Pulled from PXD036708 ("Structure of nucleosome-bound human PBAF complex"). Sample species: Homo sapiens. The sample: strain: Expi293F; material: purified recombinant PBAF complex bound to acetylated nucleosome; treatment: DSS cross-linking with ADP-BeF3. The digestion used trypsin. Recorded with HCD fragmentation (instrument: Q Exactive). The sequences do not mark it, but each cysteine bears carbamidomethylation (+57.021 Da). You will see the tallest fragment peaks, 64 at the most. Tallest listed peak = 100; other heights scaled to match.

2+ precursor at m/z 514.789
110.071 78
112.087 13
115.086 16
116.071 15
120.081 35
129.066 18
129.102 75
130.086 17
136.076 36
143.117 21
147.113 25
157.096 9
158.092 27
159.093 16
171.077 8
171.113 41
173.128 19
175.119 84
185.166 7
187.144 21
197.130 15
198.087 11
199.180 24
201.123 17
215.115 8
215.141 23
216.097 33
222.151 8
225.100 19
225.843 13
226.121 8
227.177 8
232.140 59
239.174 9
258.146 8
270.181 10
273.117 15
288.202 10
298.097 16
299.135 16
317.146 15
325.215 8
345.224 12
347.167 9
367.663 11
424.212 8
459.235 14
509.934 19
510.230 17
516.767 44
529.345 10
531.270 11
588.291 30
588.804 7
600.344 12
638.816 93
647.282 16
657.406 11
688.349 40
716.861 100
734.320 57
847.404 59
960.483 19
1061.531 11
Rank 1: ELEQALGIR
Assignment confidence: 0.75
Could also be: none of these, probability 0.25
Fragment matches:
* 112.087 = R-NH3 immonium
* 158.092 = y1-NH3
* 175.119 = y1
* 215.141 = a2
* 288.202 = y2
* 345.224 = y3
* 529.345 = y5
* 657.406 = y6